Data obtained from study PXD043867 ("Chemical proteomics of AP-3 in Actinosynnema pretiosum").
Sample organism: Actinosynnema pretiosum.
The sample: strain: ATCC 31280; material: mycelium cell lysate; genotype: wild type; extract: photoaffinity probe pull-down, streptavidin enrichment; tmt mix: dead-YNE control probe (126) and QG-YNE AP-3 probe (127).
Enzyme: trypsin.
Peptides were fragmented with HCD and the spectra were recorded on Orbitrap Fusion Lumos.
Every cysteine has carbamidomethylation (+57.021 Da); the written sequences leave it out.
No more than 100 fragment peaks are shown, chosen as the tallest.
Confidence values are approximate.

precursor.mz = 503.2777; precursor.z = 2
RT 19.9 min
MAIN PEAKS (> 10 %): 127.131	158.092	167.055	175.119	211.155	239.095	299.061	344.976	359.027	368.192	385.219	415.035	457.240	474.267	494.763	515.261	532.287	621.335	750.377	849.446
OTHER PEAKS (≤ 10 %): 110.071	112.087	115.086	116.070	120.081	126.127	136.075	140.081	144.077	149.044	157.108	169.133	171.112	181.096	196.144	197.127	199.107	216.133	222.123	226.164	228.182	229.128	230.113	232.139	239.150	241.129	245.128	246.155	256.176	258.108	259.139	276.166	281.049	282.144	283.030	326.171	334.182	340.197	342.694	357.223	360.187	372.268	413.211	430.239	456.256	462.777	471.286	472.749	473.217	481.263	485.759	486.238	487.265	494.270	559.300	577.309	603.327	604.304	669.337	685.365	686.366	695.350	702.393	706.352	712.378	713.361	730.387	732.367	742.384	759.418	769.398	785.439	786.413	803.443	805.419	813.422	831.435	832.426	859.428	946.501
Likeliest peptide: RVEFPTTR (99%)
Modifications: none; Elemental formula: C44H72N14O13; Error: +0.5 ppm; From protein: PAC2 family protein (KCV87_08950, A0AA45LBB8); Taxon: Actinosynnema pretiosum; Order not shown by the fragments: P5-T6
Peak identities:
* 175.119 = y1
* 276.166 = y2
* 474.267 = y4
* 621.335 = y5
* 750.377 = y6
* 849.446 = y7
* 256.176 = b2
* 385.219 = b3
* 532.287 = b4
* 730.387 = b6
* 831.435 = b7
* 157.108 = y1-H2O
* 158.092 = y1-NH3
* 259.139 = y2-NH3
* 360.187 = y3-NH3
* 456.256 = y4-H2O
* 457.240 = y4-NH3
* 603.327 = y5-H2O
* 604.304 = y5-NH3
* 732.367 = y6-H2O
* 832.426 = y7-NH3
* 239.150 = b2-NH3
* 368.192 = b3-NH3
* 515.261 = b4-NH3
* 712.378 = b6-H2O
* 713.361 = b6-NH3
* 813.422 = b7-H2O
* 228.182 = a2
* 357.223 = a3
* 702.393 = a6
* 803.443 = a7
* 494.270 = prec-H2O++
* 494.763 = prec-NH3++
* 171.112 = int. PT-CO
* 181.096 = int. PT-H2O
* 199.107 = int. PT
* 245.128 = int. FP
* 112.087 = immonium R-NH3
* 120.081 = immonium F